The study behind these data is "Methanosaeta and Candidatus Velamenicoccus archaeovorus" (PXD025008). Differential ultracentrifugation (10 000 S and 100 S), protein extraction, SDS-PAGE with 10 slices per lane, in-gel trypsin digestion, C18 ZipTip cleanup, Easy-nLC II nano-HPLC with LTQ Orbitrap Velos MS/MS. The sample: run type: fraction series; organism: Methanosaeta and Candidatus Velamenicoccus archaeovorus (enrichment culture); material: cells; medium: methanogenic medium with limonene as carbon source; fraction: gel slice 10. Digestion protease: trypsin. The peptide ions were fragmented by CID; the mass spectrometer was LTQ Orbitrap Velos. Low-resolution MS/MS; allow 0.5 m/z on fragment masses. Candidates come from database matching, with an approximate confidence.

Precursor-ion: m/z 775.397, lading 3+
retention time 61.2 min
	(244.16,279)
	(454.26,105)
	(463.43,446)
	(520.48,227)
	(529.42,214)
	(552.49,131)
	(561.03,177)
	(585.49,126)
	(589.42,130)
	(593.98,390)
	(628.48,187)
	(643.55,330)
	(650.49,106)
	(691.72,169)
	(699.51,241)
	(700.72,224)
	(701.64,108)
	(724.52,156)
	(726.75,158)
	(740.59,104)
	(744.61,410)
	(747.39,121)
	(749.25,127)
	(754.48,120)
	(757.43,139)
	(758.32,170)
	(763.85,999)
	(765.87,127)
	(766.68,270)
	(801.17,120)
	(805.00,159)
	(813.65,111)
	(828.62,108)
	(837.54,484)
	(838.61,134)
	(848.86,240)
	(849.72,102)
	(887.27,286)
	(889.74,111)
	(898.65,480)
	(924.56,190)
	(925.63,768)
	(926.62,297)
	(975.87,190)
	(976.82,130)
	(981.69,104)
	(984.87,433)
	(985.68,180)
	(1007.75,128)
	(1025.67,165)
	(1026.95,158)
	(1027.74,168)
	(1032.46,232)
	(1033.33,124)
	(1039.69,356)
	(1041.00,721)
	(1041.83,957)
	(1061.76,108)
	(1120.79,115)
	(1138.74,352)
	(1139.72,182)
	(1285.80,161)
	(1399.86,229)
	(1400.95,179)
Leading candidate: ALGNPVGDISTLM[+15.9949]NPEAVDGIPK
ID confidence: 0.99
Formula: C100H166N26O35S | Intensity explained: 61% | Cleavages seen: 13 of 22 | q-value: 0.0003 | Precursor neutral mass: 2323.169 Da
Assignments: 244.16 y2, 463.43 y9²⁺, 520.48 y10²⁺, 529.42 y5, 552.49 b6, 561.03 b12-H2O²⁺, 593.98 y11²⁺, 628.48 y6, 643.55 b13²⁺, 650.49 y12²⁺, 699.51 y7, 724.52 b8, 744.61 y14²⁺, 749.25 b15²⁺, 801.17 y15²⁺, 813.65 b16²⁺, 828.62 y8, 837.54 b9, 838.61 b9 isotope, 887.27 y17²⁺, 889.74 b18-H2O²⁺, 898.65 b18²⁺, 924.56 b10, 925.63 y9, 926.62 y9 isotope, 984.87 b20²⁺ or y19²⁺, 1025.67 b11, 1039.69 y10, 1041.00 b21²⁺, 1061.76 y21-H2O²⁺, 1138.74 b12, 1139.72 b12 isotope, 1285.80 b13, 1399.86 b14, 1400.95 b14 isotope